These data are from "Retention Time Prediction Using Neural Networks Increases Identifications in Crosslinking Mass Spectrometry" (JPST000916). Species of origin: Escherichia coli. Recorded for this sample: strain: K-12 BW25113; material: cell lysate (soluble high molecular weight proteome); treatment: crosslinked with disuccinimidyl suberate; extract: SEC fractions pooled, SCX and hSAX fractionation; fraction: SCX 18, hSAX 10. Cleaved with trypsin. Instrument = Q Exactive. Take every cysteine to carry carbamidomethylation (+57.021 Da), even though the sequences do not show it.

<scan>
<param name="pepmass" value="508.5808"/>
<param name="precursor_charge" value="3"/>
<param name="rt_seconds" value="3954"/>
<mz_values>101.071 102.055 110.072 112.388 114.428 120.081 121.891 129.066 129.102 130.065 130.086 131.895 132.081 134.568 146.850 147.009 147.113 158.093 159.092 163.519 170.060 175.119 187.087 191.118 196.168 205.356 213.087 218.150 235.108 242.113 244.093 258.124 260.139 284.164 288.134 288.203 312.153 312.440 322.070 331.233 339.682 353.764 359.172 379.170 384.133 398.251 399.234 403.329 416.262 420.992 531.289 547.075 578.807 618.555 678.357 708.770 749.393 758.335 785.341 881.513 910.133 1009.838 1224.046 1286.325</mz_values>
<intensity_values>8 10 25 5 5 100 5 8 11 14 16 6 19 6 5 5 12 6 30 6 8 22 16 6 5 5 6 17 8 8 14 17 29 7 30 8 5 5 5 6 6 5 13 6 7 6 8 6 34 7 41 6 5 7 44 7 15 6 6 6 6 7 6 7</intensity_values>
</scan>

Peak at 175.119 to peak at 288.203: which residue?
For a gap of 113.084, the match is leucine or isoleucine (L/I), with residue mass 113.084.

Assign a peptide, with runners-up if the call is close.
TWAWETAFDQIR
Estimated probability: 99%

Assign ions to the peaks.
{"101.071": "imm. Q", "102.055": "imm. E", "120.081": "imm. F", "158.093": "y1-17", "159.092": "imm. W", "175.119": "y1", "244.093": "internal DQ", "258.124": "internal WA", "260.139": "a2", "288.134": "b2", "288.203": "y2", "339.682": "y5^2", "359.172": "b3", "398.251": "y3-18", "399.234": "y3-17", "416.262": "y3", "531.289": "y4", "678.357": "y5", "749.393": "y6"}

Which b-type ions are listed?
b2 and b3.

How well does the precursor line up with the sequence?
By calculation the m/z is 508.5808, which means an error of +0.1 ppm.

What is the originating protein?
Bifunctional glutathionylspermidine synthetase/amidase (gss, P0AES0), residues 441 to 452.